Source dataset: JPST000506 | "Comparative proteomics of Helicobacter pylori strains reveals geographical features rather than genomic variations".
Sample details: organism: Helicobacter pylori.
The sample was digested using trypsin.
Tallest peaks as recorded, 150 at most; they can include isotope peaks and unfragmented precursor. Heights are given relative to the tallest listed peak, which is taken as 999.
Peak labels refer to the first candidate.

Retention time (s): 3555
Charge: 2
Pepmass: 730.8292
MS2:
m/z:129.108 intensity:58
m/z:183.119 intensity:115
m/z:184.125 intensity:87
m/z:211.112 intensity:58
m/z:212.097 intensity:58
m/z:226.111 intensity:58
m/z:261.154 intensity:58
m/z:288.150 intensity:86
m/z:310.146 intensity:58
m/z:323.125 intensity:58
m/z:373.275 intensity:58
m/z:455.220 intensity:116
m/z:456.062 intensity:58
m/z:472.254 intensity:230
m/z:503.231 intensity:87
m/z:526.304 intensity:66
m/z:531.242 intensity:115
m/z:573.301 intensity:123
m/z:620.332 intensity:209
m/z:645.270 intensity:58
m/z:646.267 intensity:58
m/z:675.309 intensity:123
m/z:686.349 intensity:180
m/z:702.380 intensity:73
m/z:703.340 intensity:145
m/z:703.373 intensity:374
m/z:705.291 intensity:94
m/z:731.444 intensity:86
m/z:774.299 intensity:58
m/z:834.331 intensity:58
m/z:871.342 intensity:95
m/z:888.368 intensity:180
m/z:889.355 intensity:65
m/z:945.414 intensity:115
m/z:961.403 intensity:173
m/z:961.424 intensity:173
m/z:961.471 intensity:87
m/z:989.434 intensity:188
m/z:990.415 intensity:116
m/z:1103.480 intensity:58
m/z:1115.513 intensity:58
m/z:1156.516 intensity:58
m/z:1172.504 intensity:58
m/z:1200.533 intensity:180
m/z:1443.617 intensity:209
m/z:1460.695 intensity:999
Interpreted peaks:
ion	m/z
y2 +NK	261.154
y4 +PN	472.254
y5 +T	573.301
b2 +RM	288.150
b4 +NE	531.242
b7 +NEN	888.368
b7-NH3	871.342
Likeliest peptide: RMNENENTPNNK [99%]
Modifications: none
Elemental formula: C56H93N21O23S
Monoisotopic mass: 1459.6474 Da
Error: -2.4 ppm
Matched intensity: 15%
Observed mass: 1459.644 Da